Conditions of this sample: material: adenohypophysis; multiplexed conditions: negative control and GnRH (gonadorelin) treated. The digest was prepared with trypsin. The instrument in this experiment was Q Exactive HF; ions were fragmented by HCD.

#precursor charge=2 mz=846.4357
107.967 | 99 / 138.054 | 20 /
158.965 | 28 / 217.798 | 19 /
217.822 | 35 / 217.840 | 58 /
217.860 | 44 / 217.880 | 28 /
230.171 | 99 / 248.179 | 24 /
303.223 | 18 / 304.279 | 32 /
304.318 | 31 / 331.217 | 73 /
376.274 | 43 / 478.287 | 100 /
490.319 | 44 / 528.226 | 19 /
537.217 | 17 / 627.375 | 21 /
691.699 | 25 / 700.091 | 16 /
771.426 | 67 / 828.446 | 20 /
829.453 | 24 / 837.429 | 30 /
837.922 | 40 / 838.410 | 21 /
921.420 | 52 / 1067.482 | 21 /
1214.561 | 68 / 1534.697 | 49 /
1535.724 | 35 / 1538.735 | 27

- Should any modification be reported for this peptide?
  Yes, it carries a TMT 6/10/11-plex tag on the N-terminus, carbamidomethylation on C5 and a TMT 6/10/11-plex tag on K11.

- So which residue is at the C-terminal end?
  K, lysine.

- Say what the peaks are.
  b2 = 478.287 | tag ion = 230.171 | b1 = 331.217 | y9 = 1214.561 | y5 = 771.426 | b6 = 921.420 | y2 = 490.319 | y1 = 376.274 | prec-NH3 2+ = 837.922 | prec-H2O 2+ = 837.429 | y3 = 627.375 | a1 = 303.223

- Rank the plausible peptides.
  [TMT6plex]-TFPAC[Carbamidomethyl]DGSHNK[TMT6plex], probability 0.99